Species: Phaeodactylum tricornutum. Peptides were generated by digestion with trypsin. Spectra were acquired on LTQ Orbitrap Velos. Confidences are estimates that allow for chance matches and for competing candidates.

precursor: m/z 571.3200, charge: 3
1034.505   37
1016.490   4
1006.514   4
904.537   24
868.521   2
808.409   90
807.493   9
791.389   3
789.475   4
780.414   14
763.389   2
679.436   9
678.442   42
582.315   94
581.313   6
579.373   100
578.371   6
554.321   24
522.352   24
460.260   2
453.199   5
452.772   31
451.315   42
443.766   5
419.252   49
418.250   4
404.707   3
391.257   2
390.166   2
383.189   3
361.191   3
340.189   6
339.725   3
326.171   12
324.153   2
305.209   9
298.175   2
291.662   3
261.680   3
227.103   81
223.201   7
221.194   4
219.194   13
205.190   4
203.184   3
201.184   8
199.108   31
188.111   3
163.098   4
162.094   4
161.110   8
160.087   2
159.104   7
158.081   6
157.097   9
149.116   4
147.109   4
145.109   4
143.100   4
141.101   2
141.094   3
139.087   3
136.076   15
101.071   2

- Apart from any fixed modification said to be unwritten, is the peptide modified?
  Yes, as follows: an iTRAQ 8-plex tag on the N-terminus and an iTRAQ 8-plex tag on K10.

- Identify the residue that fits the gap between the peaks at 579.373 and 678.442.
  With a residue mass of 99.068, valine (V) matches the gap of 99.069.

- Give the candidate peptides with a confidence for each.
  {"[iTRAQ8plex]-NYPEPEVGAK[iTRAQ8plex]": "almost certain"}

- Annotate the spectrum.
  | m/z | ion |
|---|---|
| 136.076 | Y immonium |
| 157.097 | int VG |
| 199.108 | int PE-CO |
| 227.103 | int PE |
| 261.680 | y2²⁺ |
| 305.209 | tag ion |
| 324.153 | int PEP |
| 326.171 | int PEV |
| 339.725 | y4²⁺ |
| 383.189 | int PEVG |
| 390.166 | int YPE |
| 391.257 | a1 |
| 419.252 | b1 |
| 443.766 | y6-H2O²⁺ |
| 451.315 | y1 |
| 452.772 | y6²⁺ |
| 453.199 | int PEPE |
| 522.352 | y2 |
| 554.321 | a2 |
| 579.373 | y3 |
| 582.315 | b2 |
| 678.442 | y4 |
| 780.414 | a4 |
| 789.475 | y5-H2O |
| 791.389 | b4-NH3 |
| 808.409 | b4 |
| 904.537 | y6 |
| 1006.514 | a6 |
| 1016.490 | b6-H2O |
| 1034.505 | b6 |

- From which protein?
  Uncharacterized protein (PHATRDRAFT_37959, B7G4J1), residues 127 to 136.